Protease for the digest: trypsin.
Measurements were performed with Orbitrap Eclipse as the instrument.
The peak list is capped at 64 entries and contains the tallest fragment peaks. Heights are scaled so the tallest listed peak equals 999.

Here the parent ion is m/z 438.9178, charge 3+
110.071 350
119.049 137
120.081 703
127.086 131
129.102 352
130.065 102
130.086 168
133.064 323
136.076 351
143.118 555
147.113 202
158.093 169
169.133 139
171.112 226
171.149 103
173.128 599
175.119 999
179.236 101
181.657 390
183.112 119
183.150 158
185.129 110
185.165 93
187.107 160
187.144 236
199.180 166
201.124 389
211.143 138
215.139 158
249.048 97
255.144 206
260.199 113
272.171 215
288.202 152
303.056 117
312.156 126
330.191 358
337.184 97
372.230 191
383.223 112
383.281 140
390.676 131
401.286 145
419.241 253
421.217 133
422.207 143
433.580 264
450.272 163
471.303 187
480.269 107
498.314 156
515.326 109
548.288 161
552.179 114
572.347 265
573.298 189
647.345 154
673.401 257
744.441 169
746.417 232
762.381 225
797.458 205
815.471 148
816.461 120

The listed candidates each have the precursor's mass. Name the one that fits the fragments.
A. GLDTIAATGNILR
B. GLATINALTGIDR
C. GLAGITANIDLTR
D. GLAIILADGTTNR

Candidate A.

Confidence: secure
Assigned peaks: a2 143.12, y1-NH3 158.09, b2 171.11, y1 175.12, y2 288.20, y3 401.29, y4 515.33, y5 572.35, y6 673.40, y7 744.44, y8-H2O 797.46, y8 815.47